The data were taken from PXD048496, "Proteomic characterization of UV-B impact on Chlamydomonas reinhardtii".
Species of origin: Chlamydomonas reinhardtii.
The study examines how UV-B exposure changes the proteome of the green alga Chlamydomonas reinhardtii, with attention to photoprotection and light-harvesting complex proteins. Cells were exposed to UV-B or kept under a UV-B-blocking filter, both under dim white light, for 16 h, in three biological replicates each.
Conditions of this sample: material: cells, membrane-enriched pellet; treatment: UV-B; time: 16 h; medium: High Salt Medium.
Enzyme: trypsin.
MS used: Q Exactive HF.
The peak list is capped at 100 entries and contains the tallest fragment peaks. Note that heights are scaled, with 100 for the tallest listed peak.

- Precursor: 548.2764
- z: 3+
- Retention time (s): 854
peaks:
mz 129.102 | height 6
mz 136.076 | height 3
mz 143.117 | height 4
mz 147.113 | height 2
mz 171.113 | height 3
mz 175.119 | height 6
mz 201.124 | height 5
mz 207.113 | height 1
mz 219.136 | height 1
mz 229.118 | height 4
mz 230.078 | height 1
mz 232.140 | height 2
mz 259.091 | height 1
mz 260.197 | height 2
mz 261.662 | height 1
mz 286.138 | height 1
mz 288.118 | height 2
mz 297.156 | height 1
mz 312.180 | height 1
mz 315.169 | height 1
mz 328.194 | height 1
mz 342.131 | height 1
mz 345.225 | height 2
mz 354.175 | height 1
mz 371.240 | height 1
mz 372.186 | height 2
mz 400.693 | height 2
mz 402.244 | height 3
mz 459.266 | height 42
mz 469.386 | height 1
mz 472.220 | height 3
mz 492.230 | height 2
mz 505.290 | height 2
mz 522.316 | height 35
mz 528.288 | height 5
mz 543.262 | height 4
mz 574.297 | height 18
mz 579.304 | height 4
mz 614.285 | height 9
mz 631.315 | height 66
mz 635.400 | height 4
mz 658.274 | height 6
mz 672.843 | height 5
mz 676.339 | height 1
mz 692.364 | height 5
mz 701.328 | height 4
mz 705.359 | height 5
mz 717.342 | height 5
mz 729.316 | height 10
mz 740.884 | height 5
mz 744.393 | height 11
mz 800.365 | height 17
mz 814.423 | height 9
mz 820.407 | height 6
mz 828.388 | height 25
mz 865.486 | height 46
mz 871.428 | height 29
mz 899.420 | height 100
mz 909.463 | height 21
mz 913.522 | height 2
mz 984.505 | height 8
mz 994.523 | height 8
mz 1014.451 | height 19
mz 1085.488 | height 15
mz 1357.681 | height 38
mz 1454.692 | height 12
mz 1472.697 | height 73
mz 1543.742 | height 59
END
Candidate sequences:
  VADAERDAALGN[Deamidated]GGLGR	0.99
Mods: deamidation on N12; Chemical formula: C66H111N23O26; Mass error: +0.2 ppm; Organism: Chlamydomonas reinhardtii; Measured neutral mass: 1641.807 Da
Labelled peaks: 143.117 a2 | 171.113 b2 | 175.119 y1 | 230.078 internal GN[Deamidated]G | 232.140 y2 | 286.138 b3 | 328.194 y3-17 | 345.225 y3 | 402.244 y4 | 459.266 y5 | 574.297 y6 | 579.304 y12^2 | 614.285 y7-17 | 631.315 y7 | 744.393 y8 | 828.388 b8 | 871.428 a9 | 899.420 b9 | 1357.681 y14 | 1454.692 y15-18 | 1472.697 y15 | 1543.742 y16